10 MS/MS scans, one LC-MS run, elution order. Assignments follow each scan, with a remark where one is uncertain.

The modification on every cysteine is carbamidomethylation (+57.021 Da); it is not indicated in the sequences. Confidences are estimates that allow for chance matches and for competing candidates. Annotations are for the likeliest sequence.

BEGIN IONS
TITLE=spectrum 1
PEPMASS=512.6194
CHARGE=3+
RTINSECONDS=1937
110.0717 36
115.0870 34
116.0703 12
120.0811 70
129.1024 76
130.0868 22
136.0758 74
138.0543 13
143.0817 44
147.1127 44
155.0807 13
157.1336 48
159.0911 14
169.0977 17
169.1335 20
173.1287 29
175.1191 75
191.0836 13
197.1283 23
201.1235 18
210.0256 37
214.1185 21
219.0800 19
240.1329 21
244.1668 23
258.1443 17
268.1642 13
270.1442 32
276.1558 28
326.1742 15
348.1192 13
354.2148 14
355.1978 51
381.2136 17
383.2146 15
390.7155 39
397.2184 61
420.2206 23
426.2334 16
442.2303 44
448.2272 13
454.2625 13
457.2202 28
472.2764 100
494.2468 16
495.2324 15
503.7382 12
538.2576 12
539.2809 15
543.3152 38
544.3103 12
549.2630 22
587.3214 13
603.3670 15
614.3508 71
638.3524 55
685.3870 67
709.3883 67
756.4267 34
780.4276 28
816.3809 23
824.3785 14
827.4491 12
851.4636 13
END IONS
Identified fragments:
472.2764,y(4)
129.1024,y(1)-H2O
614.3508,y(6)
709.3883,b(7)
685.3870,y(7)
638.3524,b(6)
355.1978,b(7)++
147.1127,y(1)
442.2303,b(4)
143.0817,int. AA
390.7155,b(8)++
543.3152,y(5)
115.0870,int. AA-CO
756.4267,y(8)
270.1442,b(5)++
276.1558,y(2)
780.4276,b(8)
197.1283,int. PV
130.0868,y(1)-NH3
240.1329,b(2)-H2O
214.1185,int. AAA
169.1335,int. PV-CO
258.1443,b(2)
169.0977,int. AP
381.2136,int. P(ox)APV
426.2334,b(9)++
539.2809,b(5)
851.4636,b(9)
454.2625,y(4)-H2O
268.1642,int. APV
Top candidate: KEP(ox)APVAAAAAAPVEK
Certainty: 0.70
Not ruled out: none of these [0.30]

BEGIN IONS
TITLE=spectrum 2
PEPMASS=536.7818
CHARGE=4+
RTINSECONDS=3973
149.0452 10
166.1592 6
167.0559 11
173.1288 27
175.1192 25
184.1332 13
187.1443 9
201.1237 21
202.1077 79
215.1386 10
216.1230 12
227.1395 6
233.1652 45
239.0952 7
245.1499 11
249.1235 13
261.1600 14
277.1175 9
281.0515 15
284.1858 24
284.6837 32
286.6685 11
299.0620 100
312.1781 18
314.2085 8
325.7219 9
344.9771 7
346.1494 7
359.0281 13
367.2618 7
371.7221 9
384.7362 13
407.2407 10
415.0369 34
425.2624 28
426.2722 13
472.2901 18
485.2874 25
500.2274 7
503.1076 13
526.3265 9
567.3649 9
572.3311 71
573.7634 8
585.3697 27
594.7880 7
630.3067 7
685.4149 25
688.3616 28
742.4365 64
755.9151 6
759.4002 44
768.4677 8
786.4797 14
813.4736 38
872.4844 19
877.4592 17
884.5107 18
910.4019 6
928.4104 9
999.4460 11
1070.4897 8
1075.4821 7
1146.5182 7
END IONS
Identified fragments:
572.3311,y(4)
742.4365,y(6)
233.1652,a(2)
813.4736,y(7)
425.2624,y(3)
685.4149,y(5)
175.1192,y(1)
312.1781,y(2)
884.5107,y(8)
877.4592,y(17)++
261.1600,b(2)
286.6685,y(4)++
407.2407,y(7)++
371.7221,y(6)++
594.7880,b(11)++
630.3067,b(12)++
755.9151,y(15)++
Top candidate: IFENEVRDGGAAAAGIFLHR at M+1
Certainty: 0.99

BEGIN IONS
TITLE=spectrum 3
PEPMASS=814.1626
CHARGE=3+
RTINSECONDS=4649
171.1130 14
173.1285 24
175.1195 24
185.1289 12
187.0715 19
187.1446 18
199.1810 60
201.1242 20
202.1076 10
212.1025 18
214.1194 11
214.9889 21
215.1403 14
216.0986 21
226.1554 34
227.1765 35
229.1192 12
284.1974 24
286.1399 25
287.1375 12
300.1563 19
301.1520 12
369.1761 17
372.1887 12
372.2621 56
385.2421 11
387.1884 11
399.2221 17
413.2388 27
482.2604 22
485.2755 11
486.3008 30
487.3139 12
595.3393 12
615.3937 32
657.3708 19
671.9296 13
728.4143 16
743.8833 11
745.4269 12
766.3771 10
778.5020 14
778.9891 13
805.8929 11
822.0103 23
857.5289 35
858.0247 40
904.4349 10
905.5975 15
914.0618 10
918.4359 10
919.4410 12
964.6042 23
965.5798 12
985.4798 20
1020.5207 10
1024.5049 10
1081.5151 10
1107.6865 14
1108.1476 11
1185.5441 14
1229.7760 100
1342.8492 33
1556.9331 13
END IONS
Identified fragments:
1229.7760,y(11)
199.1810,a(2)
372.2621,y(3)
858.0247,y(17)++ isotope
227.1765,b(2)
857.5289,y(17)++
226.1554,int. PK
1342.8492,y(12)
615.3937,y(11)++
413.2388,b(4)
286.1399,int. GEV
173.1285,int. VT-CO
284.1974,b(3)
822.0103,y(16)++
964.6042,y(19)++
216.0986,int. ASG
201.1242,int. VT
300.1563,int. LGE
187.0715,int. GE
212.1025,int. PN
187.1446,int. TI-CO
905.5975,y(8)
215.1403,int. TI
778.5020,y(15)++
171.1130,int. LG
671.9296,y(12)++
185.1289,int. IA
301.1520,int. SGGV
229.1192,int. EV
595.3393,b(6)-H2O
387.1884,int. GEVT
214.1194,int. GGV
914.0618,y(18)++
Top candidate: LLGEVTIASGGVLPNIHAVLLPKK at M+1
Certainty: 0.99

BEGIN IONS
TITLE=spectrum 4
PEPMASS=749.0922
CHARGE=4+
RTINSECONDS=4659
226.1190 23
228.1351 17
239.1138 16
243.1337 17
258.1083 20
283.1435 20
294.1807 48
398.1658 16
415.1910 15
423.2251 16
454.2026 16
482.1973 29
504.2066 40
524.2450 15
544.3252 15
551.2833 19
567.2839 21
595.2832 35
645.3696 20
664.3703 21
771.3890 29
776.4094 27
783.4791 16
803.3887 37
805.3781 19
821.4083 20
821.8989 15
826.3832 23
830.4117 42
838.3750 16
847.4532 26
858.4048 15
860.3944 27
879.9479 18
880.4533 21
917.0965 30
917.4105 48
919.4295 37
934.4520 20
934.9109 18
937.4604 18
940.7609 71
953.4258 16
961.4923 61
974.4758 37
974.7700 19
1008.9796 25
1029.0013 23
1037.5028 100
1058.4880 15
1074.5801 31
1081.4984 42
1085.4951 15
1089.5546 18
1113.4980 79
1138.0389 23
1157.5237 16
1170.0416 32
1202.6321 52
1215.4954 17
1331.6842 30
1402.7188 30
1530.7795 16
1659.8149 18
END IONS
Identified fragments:
1113.4980,y(18)++
940.7609,y(24)+++
294.1807,y(2)
1081.4984,y(18)-CH4SO++
803.3887,y(12)++
1170.0416,y(19)++
771.3890,y(12)-CH4SO++
1138.0389,y(19)-CH4SO++
226.1190,b(3)-H2O
664.3703,y(5)
934.4520,y(14)++
283.1435,b(4)-H2O
551.2833,y(4)
228.1351,int. LGG
398.1658,b(5)-H2O
423.2251,y(3)
Top candidate: ATAGDTHLGGEDFDNRM(ox)VDYFLQEFK at M+1
Certainty: 0.90

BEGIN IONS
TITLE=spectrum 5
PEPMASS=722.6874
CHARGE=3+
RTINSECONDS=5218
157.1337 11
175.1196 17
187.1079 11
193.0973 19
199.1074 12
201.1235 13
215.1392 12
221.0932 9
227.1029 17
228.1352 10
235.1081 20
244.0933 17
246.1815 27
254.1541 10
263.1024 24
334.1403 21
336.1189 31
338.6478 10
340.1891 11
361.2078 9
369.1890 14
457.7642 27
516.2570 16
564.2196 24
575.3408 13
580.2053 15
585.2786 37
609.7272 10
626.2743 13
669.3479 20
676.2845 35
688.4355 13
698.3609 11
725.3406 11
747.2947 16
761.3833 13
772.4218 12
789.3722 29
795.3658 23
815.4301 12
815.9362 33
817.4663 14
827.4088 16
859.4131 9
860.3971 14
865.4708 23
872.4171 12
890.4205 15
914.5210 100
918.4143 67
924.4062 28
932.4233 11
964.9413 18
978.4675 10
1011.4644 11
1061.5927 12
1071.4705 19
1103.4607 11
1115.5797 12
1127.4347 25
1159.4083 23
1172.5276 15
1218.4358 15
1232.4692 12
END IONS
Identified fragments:
914.5210,y(8)
246.1815,y(2)
457.7642,y(8)++
669.3479,int. PELTID
747.2947,b(7)
860.3971,b(8)
817.4663,y(7)
575.3408,y(5)
688.4355,y(6)
1061.5927,y(9)
340.1891,int. PEL
1103.4607,b(10)
361.2078,y(3)
Top candidate: GNEM(ox)AEVLNEFPELTIDVK at M+2
Certainty: 0.95

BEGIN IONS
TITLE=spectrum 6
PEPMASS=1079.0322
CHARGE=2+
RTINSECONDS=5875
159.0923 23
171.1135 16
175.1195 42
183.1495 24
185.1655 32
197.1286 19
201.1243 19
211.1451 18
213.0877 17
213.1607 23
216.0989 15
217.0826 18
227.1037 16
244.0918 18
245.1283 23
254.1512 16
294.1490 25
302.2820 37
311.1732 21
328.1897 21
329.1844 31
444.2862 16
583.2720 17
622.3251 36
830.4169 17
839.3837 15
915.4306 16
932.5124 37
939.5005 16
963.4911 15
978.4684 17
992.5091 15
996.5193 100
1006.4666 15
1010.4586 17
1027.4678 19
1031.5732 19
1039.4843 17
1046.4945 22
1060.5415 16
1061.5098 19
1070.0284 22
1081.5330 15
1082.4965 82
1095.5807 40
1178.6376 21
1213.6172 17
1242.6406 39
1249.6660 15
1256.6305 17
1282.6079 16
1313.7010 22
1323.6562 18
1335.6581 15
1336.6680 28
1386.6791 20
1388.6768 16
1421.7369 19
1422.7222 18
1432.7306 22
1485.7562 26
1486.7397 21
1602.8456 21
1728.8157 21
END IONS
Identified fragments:
996.5193,y(9)
1095.5807,y(10)
1242.6406,y(11)
622.3251,y(5)
185.1655,a(2)
329.1844,int. LSQ
1485.7562,y(14)
294.1490,y(2)
213.1607,b(2)
1313.7010,y(12)
1070.0284,precursor-H2O++
1728.8157,y(17)
311.1732,int. LSQ-H2O
328.1897,b(3)
244.0918,int. N(deam)GA
583.2720,b(6)-H2O
915.4306,y(18)++
939.5005,y(8)
Top candidate: LVDTN(deam)GAGDAFVGGFLSQLM(ox)K
Certainty: 0.90

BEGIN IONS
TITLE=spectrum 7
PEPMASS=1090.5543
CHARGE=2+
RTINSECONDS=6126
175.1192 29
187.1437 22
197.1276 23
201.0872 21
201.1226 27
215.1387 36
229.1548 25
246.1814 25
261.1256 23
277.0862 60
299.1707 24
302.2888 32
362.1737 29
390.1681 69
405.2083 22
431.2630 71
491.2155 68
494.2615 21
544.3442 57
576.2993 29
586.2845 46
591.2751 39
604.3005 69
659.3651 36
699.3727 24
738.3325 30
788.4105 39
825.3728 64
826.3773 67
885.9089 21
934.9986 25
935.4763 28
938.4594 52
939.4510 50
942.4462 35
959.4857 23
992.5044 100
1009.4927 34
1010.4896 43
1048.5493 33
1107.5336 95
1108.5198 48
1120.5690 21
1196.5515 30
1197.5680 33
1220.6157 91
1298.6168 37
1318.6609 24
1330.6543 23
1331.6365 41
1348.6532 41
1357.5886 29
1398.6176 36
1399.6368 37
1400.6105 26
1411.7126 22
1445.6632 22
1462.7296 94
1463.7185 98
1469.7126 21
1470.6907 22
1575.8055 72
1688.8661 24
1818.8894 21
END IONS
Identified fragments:
992.5044,y(9)
1107.5336,y(10)
1462.7296,y(13)
1220.6157,y(11)
1575.8055,y(14)
431.2630,y(4)
604.3005,b(5)
390.1681,int. LM(ox)E
491.2155,b(4)
277.0862,int. M(ox)E
544.3442,y(5)
586.2845,b(5)-H2O
1348.6532,y(12)
1331.6365,y(12)-NH3
788.4105,y(7)
659.3651,y(6)
215.1387,b(2)
942.4462,b(8)-NH3
362.1737,b(3)
935.4763,y(8)
229.1548,y(2)-NH3
246.1814,y(2)
1688.8661,y(15)
299.1707,int. LGQ
699.3727,b(6)-H2O
197.1276,b(2)-H2O
1330.6543,y(12)-H2O
959.4857,b(8)
261.1256,int. LM(ox)
187.1437,a(2)
Top candidate: TLM(ox)ELLNQLDGFEDLGQVK at M+1
Certainty: 0.99

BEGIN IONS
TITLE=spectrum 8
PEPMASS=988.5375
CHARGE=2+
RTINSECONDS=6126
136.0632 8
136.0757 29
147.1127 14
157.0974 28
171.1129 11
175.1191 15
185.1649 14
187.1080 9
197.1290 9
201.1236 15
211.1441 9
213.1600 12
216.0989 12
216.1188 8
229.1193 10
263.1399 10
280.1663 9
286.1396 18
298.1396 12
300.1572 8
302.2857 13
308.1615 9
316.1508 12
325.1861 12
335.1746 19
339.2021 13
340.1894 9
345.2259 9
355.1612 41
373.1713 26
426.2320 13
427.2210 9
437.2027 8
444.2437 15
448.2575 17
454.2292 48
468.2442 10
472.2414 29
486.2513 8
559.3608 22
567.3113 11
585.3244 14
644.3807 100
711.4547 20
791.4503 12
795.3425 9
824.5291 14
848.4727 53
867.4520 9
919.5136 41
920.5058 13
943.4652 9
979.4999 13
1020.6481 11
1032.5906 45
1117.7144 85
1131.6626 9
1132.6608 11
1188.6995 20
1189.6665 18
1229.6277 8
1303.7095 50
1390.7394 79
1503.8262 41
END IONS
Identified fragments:
644.3807,y(6)
1390.7394,y(14)
848.4727,y(8)
1303.7095,y(13)
454.2292,b(5)-H2O
1032.5906,y(10)
355.1612,b(4)-H2O
1503.8262,y(15)
919.5136,y(9)
472.2414,b(5)
157.0974,b(2)
373.1713,b(4)
335.1746,y(3)
286.1396,b(3)
448.2575,y(4)
201.1236,int. LS
444.2437,a(5)
185.1649,int. VL-CO
147.1127,y(1)
585.3244,b(6)
791.4503,y(7)
213.1600,int. VL
298.1396,int. VES-H2O
316.1508,int. VES
567.3113,b(6)-H2O
171.1129,int. LG
1132.6608,y(11) isotope
229.1193,int. VE
197.1290,int. PV
1131.6626,y(11)
943.4652,b(10)
187.1080,int. SV
Top candidate: GVESVLSN(deam)GVLAGFPVLGMK at M+1
Certainty: 0.90

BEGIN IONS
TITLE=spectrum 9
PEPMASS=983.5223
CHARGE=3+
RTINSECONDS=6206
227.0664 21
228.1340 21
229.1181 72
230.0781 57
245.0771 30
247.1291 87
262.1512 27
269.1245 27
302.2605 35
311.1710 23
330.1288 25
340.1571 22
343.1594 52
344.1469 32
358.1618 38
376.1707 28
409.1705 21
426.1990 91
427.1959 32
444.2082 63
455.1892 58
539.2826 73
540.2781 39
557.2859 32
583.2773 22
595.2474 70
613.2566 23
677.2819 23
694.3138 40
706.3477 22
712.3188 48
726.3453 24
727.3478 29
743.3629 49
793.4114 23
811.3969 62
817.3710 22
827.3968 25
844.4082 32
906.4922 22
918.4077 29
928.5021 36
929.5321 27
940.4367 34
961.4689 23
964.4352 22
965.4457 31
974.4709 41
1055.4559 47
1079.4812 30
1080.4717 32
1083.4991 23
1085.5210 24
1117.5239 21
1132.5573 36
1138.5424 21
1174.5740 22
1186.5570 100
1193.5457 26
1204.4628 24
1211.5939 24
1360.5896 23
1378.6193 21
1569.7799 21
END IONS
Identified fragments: none
Top candidate: none found

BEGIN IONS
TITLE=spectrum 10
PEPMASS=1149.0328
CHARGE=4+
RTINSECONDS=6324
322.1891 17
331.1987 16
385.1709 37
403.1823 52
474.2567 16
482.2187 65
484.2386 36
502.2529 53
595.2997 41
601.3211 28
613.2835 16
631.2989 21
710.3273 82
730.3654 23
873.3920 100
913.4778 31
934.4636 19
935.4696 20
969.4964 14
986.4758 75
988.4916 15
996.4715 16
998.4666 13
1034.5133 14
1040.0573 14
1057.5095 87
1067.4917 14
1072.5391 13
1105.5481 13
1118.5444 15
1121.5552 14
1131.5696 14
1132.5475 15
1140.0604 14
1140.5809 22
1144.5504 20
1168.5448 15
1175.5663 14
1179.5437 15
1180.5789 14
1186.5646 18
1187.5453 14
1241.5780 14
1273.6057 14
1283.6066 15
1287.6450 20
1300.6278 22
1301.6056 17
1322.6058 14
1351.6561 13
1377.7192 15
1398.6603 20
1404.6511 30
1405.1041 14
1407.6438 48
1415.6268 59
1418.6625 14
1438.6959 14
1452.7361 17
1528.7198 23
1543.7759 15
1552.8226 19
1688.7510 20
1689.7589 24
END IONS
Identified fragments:
873.3920,y(6)
1057.5095,y(8)
710.3273,y(5)
986.4758,y(7)
482.2187,y(3)
1415.6268,y(11)
502.2529,b(5)
403.1823,b(4)
595.2997,y(4)
385.1709,b(4)-H2O
484.2386,b(5)-H2O
601.3211,b(6)
730.3654,b(7)
1528.7198,y(12)
1186.5646,y(9)
322.1891,y(2)
474.2567,a(5)
1168.5448,y(9)-H2O
1175.5663,b(11)
1140.0604,b(21)-NH3++
Top candidate: VSDTVVEPYNATLSVHQLVENADQCFM(ox)LDNEALYDICFR at M+1
Certainty: 0.75
Not ruled out: VSDTVVEPYNATLSVH(ox)QLVENADQCFMLDNEALYDICFR at M+1 [0.10]; none of these [0.15]

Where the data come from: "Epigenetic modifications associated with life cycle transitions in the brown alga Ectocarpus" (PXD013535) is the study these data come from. Source organism: Ectocarpus siliculosus. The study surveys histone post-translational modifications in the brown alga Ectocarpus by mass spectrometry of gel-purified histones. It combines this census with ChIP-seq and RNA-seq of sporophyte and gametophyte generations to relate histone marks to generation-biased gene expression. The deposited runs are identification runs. Recorded for this sample: strain: Ec32; material: histones from isolated nuclei; extract: acid-extracted histones, SDS-PAGE gel band, protease digest. The protease used was trypsin. Spectra were recorded on Q Exactive HF-X using HCD fragmentation.